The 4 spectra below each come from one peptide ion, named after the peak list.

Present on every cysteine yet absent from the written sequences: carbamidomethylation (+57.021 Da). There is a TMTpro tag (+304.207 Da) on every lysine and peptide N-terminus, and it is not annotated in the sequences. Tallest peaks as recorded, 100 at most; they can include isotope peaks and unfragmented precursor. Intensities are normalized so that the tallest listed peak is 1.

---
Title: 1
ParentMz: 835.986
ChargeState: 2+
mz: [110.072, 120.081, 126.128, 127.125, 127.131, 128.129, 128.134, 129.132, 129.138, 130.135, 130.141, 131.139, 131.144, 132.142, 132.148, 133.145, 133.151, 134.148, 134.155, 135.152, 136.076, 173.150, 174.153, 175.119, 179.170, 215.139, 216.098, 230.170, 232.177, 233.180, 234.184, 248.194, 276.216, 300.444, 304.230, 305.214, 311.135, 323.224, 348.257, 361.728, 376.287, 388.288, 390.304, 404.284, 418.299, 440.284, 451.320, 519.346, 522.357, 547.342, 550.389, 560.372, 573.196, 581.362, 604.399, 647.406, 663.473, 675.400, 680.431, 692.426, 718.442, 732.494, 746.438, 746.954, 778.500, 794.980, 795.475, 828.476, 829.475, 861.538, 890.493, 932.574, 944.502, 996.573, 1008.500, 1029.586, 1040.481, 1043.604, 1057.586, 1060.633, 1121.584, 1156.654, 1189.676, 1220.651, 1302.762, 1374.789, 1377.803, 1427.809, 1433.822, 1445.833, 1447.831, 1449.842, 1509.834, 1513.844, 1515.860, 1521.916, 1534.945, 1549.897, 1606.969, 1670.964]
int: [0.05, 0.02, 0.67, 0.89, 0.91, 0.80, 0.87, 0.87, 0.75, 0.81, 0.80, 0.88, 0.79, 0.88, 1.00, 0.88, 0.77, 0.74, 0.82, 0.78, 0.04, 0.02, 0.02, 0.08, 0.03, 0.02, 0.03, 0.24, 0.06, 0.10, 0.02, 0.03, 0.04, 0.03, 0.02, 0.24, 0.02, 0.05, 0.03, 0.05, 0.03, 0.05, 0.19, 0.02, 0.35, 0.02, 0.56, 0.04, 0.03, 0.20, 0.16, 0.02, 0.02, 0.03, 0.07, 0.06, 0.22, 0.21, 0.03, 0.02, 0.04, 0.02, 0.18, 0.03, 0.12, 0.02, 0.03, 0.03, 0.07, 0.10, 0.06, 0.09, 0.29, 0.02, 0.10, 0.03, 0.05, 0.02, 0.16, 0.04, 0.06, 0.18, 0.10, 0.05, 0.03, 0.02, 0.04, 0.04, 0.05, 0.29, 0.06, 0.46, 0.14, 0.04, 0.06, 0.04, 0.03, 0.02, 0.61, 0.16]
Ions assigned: [(126.128, "reporter"), (127.125, "reporter"), (127.131, "reporter"), (128.129, "reporter"), (128.134, "reporter"), (129.132, "reporter"), (129.138, "reporter"), (130.135, "reporter"), (130.141, "reporter"), (131.139, "reporter"), (131.144, "reporter"), (132.142, "reporter"), (132.148, "reporter"), (133.145, "reporter"), (133.151, "reporter"), (134.148, "reporter"), (134.155, "reporter"), (135.152, "reporter"), (305.214, "tag ion"), (390.304, "a1"), (418.299, "b1"), (451.320, "y1"), (519.346, "a2"), (547.342, "b2"), (550.389, "y2"), (647.406, "a3"), (663.473, "y3"), (675.400, "b3"), (718.442, "a4"), (746.438, "b4"), (778.500, "y4"), (829.475, "b5-CH4SO"), (861.538, "y5-CH4SO"), (932.574, "y6-CH4SO"), (944.502, "b6-CH4SO"), (996.573, "y6"), (1008.500, "b6"), (1057.586, "b7-CH4SO"), (1060.633, "y7-CH4SO"), (1121.584, "b7"), (1156.654, "b8-CH4SO"), (1189.676, "y8-CH4SO"), (1220.651, "b8"), (1670.964, "precursor")]
Putative IDs:
1) IEQAM(ox)DLVK | almost certain, 99%

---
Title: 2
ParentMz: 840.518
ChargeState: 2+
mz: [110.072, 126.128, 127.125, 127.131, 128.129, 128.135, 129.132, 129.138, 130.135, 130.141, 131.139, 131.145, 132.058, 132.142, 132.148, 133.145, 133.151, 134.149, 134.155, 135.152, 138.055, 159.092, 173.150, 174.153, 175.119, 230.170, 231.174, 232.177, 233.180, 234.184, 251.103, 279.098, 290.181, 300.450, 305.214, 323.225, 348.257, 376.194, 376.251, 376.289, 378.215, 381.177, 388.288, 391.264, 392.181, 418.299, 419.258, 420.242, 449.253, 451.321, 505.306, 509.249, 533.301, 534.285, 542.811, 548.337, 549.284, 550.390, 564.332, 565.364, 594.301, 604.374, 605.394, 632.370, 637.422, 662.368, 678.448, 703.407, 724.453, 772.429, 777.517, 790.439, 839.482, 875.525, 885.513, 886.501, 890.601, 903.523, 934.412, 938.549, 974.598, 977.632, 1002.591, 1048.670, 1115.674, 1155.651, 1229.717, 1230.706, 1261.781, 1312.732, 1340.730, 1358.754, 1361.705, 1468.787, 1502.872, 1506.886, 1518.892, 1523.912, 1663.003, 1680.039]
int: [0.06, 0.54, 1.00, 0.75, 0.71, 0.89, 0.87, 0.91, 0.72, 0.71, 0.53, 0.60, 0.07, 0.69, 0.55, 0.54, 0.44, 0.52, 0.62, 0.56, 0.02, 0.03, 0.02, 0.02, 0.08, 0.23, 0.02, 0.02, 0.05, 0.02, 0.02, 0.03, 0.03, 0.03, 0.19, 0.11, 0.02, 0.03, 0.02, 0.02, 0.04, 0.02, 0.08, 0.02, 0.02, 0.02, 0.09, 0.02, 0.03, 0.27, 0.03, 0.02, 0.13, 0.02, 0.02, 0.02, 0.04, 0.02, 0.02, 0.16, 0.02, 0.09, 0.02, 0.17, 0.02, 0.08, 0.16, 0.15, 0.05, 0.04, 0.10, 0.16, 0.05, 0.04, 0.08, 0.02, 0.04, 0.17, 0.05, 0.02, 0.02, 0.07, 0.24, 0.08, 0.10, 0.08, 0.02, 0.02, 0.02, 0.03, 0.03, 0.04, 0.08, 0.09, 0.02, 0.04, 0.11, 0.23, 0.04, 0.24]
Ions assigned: [(126.128, "reporter"), (127.125, "reporter"), (127.131, "reporter"), (128.129, "reporter"), (128.135, "reporter"), (129.132, "reporter"), (129.138, "reporter"), (130.135, "reporter"), (130.141, "reporter"), (131.139, "reporter"), (131.145, "reporter"), (132.142, "reporter"), (132.148, "reporter"), (133.145, "reporter"), (133.151, "reporter"), (134.149, "reporter"), (134.155, "reporter"), (135.152, "reporter"), (305.214, "tag ion"), (391.264, "a1"), (419.258, "b1"), (451.321, "y1"), (505.306, "a2"), (533.301, "b2"), (548.337, "y2-NH3"), (565.364, "y2"), (604.374, "a3"), (632.370, "b3"), (678.448, "y3"), (703.407, "b4"), (772.429, "b5-H2O"), (777.517, "y4"), (790.439, "b5"), (875.525, "a6"), (885.513, "b6-H2O"), (886.501, "b6-NH3"), (890.601, "y5"), (903.523, "b6"), (974.598, "a7"), (977.632, "y6"), (1002.591, "b7"), (1048.670, "y7"), (1115.674, "b8"), (1229.717, "b9"), (1261.781, "y9"), (1680.039, "precursor")]
Putative IDs:
1) NNVASLVINK | almost certain, 99%
Source protein: Titin (TTN, Q8WZ42)
Species: Homo sapiens

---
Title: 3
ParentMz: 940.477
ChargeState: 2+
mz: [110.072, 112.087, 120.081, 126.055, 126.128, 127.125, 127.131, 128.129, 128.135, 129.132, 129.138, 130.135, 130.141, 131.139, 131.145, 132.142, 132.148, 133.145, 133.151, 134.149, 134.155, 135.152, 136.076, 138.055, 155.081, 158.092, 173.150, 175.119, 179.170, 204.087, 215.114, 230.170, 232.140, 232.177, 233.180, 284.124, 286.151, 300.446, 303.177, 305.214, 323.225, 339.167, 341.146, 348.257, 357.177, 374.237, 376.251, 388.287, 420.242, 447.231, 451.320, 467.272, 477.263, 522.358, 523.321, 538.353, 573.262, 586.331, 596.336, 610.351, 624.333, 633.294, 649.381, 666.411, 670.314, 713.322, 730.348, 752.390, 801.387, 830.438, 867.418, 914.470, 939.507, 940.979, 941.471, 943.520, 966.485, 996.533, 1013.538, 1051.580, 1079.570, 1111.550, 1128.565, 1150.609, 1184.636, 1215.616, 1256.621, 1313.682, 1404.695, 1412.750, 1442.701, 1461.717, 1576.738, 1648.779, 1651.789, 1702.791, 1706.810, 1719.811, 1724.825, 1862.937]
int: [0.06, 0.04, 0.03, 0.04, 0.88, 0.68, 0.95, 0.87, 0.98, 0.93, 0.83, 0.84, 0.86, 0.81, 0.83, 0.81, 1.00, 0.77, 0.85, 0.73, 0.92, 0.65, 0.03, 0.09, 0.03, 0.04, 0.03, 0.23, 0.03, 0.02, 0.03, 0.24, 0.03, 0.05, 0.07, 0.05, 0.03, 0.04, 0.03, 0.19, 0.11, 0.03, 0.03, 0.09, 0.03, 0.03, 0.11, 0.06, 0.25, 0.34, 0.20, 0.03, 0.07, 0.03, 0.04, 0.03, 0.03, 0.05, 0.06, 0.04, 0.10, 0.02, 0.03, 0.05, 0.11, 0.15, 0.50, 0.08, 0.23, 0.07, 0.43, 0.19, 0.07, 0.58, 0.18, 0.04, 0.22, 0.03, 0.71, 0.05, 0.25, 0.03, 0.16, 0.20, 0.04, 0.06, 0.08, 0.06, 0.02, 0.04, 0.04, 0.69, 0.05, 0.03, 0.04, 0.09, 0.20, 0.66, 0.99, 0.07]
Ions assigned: [(112.087, "immonium R-NH3"), (120.081, "immonium F"), (126.128, "reporter"), (127.125, "reporter"), (127.131, "reporter"), (128.129, "reporter"), (128.135, "reporter"), (129.132, "reporter"), (129.138, "reporter"), (130.135, "reporter"), (130.141, "reporter"), (131.139, "reporter"), (131.145, "reporter"), (132.142, "reporter"), (132.148, "reporter"), (133.145, "reporter"), (133.151, "reporter"), (134.149, "reporter"), (134.155, "reporter"), (135.152, "reporter"), (155.081, "int PG"), (158.092, "y1-NH3"), (175.119, "y1"), (215.114, "y2-NH3"), (232.140, "y2"), (284.124, "int PGE"), (286.151, "y3-NH3"), (303.177, "y3"), (305.214, "tag ion"), (341.146, "int PGEG"), (420.242, "b1"), (447.231, "y5"), (477.263, "b2"), (596.336, "a3"), (624.333, "b3"), (633.294, "y7"), (713.322, "y8-NH3"), (730.348, "y8"), (752.390, "b4"), (801.387, "y9"), (867.418, "b5"), (914.470, "y10"), (966.485, "b6"), (1013.538, "y11"), (1051.580, "a7"), (1079.570, "b7"), (1128.565, "y12"), (1150.609, "b8"), (1256.621, "y13"), (1442.701, "y15-H2O")]
Putative IDs:
1) DGFQDVLAPGEGSAGR | almost certain, 99%
Source protein: Patatin-like phospholipase domain-containing protein 6 (PNPLA6, Q8IY17)
Species: Homo sapiens

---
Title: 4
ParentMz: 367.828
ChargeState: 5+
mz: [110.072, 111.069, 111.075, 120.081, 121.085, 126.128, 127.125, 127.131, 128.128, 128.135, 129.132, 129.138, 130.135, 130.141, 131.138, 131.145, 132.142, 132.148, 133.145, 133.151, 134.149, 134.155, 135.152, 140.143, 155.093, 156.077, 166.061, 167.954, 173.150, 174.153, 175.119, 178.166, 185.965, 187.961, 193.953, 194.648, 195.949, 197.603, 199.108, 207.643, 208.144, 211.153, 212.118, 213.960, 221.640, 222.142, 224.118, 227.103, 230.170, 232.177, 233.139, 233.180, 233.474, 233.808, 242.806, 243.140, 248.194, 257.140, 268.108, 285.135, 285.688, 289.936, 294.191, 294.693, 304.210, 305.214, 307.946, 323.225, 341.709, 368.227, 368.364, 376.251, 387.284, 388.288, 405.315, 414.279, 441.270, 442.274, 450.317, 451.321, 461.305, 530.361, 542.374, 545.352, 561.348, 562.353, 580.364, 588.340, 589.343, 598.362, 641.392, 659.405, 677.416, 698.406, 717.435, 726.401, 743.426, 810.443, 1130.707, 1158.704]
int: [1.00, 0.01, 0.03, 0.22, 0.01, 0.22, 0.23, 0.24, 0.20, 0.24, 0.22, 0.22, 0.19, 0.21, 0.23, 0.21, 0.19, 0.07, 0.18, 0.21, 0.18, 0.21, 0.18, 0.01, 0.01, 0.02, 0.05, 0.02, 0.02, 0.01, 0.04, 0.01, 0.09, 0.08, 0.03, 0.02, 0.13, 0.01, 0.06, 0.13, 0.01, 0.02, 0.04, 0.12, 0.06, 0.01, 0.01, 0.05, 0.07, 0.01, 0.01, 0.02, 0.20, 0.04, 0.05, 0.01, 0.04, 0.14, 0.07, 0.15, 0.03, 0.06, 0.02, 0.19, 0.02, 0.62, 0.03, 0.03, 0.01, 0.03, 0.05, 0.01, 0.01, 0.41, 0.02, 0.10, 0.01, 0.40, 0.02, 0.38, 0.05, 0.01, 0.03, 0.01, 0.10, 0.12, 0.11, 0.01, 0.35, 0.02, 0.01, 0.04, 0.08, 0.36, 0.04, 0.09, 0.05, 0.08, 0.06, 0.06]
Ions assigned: [(110.072, "immonium H"), (111.075, "immonium H iso1"), (120.081, "immonium F"), (121.085, "immonium F iso1"), (126.128, "reporter"), (127.125, "reporter"), (127.131, "reporter"), (128.128, "reporter"), (128.135, "reporter"), (129.132, "reporter"), (129.138, "reporter"), (130.135, "reporter"), (130.141, "reporter"), (131.138, "reporter"), (131.145, "reporter"), (132.142, "reporter"), (132.148, "reporter"), (133.145, "reporter"), (133.151, "reporter"), (134.149, "reporter"), (134.155, "reporter"), (135.152, "reporter"), (199.108, "int PE-CO"), (221.640, "b1++"), (222.142, "b1++ iso1"), (227.103, "int PE"), (242.806, "b3+++"), (243.140, "b3+++ iso1"), (257.140, "int FH-CO"), (285.135, "int FH"), (305.214, "tag ion"), (414.279, "a1"), (442.274, "b1"), (451.321, "y1"), (530.361, "int KP"), (561.348, "a2"), (562.353, "y2-H2O"), (580.364, "y2"), (589.343, "b2"), (659.405, "y3-H2O"), (677.416, "y3"), (698.406, "a3"), (717.435, "int FHK"), (726.401, "b3"), (1130.707, "a4"), (1158.704, "b4")]
Putative IDs:
1) HFHKPEK | almost certain, 99%

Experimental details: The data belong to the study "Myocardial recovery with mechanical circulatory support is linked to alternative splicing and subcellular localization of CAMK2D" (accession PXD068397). Organism(s): Homo sapiens. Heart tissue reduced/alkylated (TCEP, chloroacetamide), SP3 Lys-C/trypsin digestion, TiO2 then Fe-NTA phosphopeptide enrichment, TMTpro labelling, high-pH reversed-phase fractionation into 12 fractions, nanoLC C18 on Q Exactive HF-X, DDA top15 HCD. Digestion was done with trypsin. MS instrument: Q Exactive HF-X. Processing: isotope clusters collapsed and converted to charge 1; other peaks left as measured.